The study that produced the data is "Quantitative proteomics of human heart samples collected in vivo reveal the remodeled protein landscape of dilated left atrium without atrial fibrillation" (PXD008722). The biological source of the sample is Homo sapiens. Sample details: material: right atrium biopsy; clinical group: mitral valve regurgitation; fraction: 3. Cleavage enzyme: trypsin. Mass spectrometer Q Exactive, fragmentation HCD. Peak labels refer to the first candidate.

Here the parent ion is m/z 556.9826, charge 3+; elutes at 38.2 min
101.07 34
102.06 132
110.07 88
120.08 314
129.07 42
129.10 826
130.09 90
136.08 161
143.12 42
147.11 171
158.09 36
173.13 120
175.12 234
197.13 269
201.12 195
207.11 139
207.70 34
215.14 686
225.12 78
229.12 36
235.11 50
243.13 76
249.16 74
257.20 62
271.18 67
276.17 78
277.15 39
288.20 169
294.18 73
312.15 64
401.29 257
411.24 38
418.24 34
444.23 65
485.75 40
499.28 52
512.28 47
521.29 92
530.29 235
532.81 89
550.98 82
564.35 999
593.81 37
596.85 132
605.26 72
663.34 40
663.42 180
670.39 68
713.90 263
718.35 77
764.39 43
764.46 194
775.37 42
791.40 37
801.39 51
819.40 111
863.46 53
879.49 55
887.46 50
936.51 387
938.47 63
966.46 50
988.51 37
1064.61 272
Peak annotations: 102.06 [a1], 120.08 [imm(F)], 136.08 [imm(Y)], 158.09 [y1-NH3], 173.13 [int LS-CO], 175.12 [y1], 201.12 [int LS], 207.11 [int SF-CO], 215.14 [a2], 225.12 [b2-H2O], 235.11 [int SF], 243.13 [b2], 249.16 [int YI-CO], 257.20 [int KK], 271.18 [y2-NH3], 276.17 [int FK], 277.15 [int YI], 288.20 [y2], 312.15 [b3-H2O], 401.29 [y3], 444.23 [b8-H2O(2+)], 532.81 [y9(2+)], 550.98 [precursor-H2O(3+)], 564.35 [y4], 596.85 [y10(2+)], 663.42 [y5], 670.39 [y11(2+)], 713.90 [y12(2+)], 764.46 [y6], 879.49 [y7], 887.46 [b8-H2O], 936.51 [y8], 988.51 [b9-H2O], 1064.61 [y9]
Peptide call: ELSFKKGDTVYILR - high
PTMs: none | Elemental formula: C77H125N19O22 | Share of listed intensity explained: 67% | Bonds covered: 12 of 13 | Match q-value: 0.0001 | Protein match: Sorbin and SH3 domain-containing protein 2 (SORBS2, O94875) | Protein's organism: Homo sapiens | Observed mass: 1667.926 Da | Residues whose order the peaks leave open: E1-L2